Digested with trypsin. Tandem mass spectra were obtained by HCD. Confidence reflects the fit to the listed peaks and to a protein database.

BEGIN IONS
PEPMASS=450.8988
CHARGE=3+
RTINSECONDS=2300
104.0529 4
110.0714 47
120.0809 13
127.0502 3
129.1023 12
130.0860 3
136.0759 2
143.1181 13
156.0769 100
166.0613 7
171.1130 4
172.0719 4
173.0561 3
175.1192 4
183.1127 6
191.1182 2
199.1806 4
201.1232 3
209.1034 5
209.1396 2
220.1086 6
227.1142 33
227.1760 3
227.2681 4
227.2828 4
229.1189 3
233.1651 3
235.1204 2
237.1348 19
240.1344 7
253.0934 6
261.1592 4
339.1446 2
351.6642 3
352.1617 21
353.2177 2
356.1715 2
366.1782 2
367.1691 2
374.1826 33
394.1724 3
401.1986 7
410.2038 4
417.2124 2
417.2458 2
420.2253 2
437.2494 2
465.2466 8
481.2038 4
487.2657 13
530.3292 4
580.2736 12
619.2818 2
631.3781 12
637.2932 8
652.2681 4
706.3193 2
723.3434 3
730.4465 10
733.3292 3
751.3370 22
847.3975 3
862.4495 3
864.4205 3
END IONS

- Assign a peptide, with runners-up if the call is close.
  1) VHDLDGNLIFAH [0.99]

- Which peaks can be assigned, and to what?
  * 110.0714 = H immonium
* 120.0809 = F immonium
* 156.0769 = y1
* 172.0719 = int. GN
* 173.0561 = int. DG
* 199.1806 = int. LI-CO
* 201.1232 = int. DL-CO
* 209.1034 = y2-H2O
* 209.1396 = a2
* 227.1142 = y2
* 227.1760 = int. LI
* 229.1189 = int. DL
* 233.1651 = int. IF-CO
* 237.1348 = b2
* 253.0934 = int. HD
* 261.1592 = int. IF
* 352.1617 = b3
* 356.1715 = y3-H2O
* 366.1782 = int. HDL
* 367.1691 = b7-H2O^2
* 374.1826 = y3
* 437.2494 = a4
* 465.2466 = b4
* 481.2038 = int. HDLD
* 487.2657 = y4
* 580.2736 = b5
* 619.2818 = b6-H2O
* 637.2932 = b6
* 723.3434 = a7
* 733.3292 = b7-H2O
* 751.3370 = b7
* 847.3975 = b8-NH3
* 864.4205 = b8

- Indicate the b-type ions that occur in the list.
  b2, b3, b4, b5, b6, b7 and b8.